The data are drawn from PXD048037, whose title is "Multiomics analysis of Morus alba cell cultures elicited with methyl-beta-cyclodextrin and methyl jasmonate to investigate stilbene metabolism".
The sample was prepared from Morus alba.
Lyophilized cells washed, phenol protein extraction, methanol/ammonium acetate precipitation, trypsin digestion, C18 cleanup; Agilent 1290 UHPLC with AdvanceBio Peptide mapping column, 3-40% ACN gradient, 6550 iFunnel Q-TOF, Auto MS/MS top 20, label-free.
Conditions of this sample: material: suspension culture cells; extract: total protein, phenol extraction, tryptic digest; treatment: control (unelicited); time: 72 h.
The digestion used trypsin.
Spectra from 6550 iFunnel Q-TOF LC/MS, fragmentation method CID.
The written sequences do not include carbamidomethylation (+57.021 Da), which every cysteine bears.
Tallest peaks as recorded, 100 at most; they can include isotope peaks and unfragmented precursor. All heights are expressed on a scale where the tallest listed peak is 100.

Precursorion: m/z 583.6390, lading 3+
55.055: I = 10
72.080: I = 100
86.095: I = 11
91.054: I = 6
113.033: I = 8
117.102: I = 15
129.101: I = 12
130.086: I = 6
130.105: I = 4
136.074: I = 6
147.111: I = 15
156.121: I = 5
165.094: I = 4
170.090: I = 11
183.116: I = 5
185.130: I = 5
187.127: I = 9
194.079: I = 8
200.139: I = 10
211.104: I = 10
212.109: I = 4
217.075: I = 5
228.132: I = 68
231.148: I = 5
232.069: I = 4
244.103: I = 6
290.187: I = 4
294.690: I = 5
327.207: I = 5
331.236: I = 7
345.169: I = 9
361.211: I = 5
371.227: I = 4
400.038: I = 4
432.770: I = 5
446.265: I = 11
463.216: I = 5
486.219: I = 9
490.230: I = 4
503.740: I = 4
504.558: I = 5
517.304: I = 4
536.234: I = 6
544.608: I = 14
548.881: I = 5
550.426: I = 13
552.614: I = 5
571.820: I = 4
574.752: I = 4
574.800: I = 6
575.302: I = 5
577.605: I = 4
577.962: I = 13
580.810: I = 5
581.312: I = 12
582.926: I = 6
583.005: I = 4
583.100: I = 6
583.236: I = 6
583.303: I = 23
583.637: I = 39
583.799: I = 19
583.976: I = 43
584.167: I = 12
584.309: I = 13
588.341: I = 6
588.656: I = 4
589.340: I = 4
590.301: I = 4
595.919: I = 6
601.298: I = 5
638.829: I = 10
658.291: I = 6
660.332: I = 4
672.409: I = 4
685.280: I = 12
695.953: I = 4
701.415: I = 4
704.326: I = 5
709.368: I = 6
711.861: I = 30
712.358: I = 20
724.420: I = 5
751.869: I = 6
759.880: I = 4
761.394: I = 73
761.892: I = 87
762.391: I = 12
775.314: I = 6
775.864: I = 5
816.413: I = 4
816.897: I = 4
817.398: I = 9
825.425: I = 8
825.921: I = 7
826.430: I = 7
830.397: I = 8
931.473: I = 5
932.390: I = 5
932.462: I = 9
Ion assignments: [(147.111, "y_1"), (331.236, "y_3"), (446.265, "y_4"), (517.304, "y_5"), (588.341, "y_6"), (701.415, "y_7"), (931.473, "y_9"), (580.810, "y_11(2+)"), (711.861, "y_13(2+)"), (761.394, "y_14(2+)"), (825.425, "y_15(2+)"), (228.132, "b_2"), (327.207, "b_3"), (129.101, "y_1-18"), (130.086, "y_1-17"), (816.413, "y_15-18(2+)"), (816.897, "y_15-17(2+)"), (211.104, "b_2-17"), (200.139, "a_2"), (577.962, "p-17(3+)"), (185.130, "internal LA"), (490.230, "internal QVFD"), (72.080, "immonium V"), (86.095, "immonium L/I"), (589.340, "y_6 isotope"), (712.358, "y_13(2+) isotope"), (761.892, "y_14(2+) isotope"), (762.391, "y_14(2+) 2nd isotope"), (825.921, "y_15(2+) isotope"), (826.430, "y_15(2+) 2nd isotope")]
Possible identities: {"VQVFDTKDDLAADLAK": "near certain, 99%"}
Formula: C77H125N19O27
Calculated monoisotopic mass: 1747.8992 Da
Bonds covered: 11 of 15
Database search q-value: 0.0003
Neutral mass: 1747.895 Da